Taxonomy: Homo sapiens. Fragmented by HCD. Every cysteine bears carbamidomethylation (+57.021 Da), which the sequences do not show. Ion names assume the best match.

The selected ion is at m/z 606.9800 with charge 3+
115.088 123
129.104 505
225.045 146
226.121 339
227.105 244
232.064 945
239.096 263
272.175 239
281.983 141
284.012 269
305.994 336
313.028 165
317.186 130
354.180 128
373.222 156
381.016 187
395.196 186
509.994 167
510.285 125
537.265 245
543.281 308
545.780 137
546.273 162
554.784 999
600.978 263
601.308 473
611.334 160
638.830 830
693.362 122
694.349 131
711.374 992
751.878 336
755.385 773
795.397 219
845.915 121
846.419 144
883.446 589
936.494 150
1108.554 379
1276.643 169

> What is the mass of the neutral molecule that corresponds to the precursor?
The value is 1817.918 Da, the product of (m/z − 1.00728) and 3.

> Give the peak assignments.
int(PQ) (226.12), int(PE) (227.11), y2 (272.18), b3 (317.19), int(PQQ) (354.18), y3 (373.22), int(PEPA) (395.20), y4 (510.29), b5 (543.28), y10-H2O++ (545.78), y10-NH3++ (546.27), y10++ (554.78), precursor-H2O+++ (600.98), precursor-NH3+++ (601.31), y5 (611.33), y12++ (638.83), b7-H2O (693.36), b7-NH3 (694.35), b7 (711.37), y14++ (751.88), y7 (755.39), y15++ (795.40), y16++ (845.92), y16++ 13C (846.42), y8 (883.45), b9 (936.49), y10 (1108.55), y12 (1276.64)

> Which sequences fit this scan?
KTSPEPAPQQGSTHTPR
How sure: very strong